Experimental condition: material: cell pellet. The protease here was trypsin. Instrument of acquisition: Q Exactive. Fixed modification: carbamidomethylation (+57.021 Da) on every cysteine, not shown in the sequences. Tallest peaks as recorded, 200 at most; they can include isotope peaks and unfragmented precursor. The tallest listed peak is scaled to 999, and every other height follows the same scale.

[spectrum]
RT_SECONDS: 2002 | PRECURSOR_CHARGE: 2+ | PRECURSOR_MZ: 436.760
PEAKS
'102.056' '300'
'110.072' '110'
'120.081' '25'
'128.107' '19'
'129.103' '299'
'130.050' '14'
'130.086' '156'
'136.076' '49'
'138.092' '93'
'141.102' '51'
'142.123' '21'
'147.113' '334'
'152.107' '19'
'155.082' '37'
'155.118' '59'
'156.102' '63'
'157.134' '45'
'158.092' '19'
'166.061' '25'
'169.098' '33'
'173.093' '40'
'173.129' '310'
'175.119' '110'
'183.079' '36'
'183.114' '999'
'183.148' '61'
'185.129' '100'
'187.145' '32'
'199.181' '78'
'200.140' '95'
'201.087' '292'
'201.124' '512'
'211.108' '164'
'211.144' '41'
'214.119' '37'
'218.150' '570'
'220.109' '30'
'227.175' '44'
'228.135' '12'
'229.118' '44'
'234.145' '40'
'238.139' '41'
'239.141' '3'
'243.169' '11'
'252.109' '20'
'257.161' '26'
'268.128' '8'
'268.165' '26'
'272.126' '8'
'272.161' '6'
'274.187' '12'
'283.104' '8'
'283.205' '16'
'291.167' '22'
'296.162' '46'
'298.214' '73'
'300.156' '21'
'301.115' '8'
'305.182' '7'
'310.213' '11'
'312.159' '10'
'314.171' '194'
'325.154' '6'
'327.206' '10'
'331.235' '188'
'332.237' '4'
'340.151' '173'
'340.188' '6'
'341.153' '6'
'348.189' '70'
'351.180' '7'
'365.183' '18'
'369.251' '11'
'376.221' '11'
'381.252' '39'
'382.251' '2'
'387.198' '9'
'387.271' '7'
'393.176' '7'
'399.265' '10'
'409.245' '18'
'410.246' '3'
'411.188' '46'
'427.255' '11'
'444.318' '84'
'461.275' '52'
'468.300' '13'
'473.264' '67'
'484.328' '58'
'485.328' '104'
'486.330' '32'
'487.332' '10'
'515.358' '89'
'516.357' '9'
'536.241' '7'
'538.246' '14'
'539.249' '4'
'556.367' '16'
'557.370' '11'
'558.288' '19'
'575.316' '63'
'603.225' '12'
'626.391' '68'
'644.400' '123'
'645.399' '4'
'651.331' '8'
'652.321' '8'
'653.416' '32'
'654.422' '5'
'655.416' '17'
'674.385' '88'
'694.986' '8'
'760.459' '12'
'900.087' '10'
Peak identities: 102.056 a1, 129.103 y1-18, 130.086 y1-17, 147.113 y1, 200.140 y2-18, 201.124 a2, 211.108 b2-18, 218.150 y2, 229.118 b2, 296.162 int EAL-18, 298.214 int ALI, 300.156 int VEA, 314.171 int EAL, 331.235 y3, 332.237 y3 M+1, 340.151 b3-18, 341.153 b3-18 M+1, 369.251 int ALIA, 411.188 b4-18, 427.255 int EALI, 444.318 y4, 515.358 y5, 516.357 y5 M+1, 626.391 y6-18, 644.400 y6, 645.399 y6 M+1
Call: EVEALIAK
ID confidence: confident
Monoisotopic mass: 871.5015 Da; Intensity explained: 47%; Cleavages seen: 6 of 7; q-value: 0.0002; Measured neutral mass: 871.505 Da
Probable co-eluting peptide: LTGLIAASK, charge 2, m/z 437.28; its peaks: 234.145 y2, 272.161 b3, 305.182 y3, 376.221 y4, 760.459 y8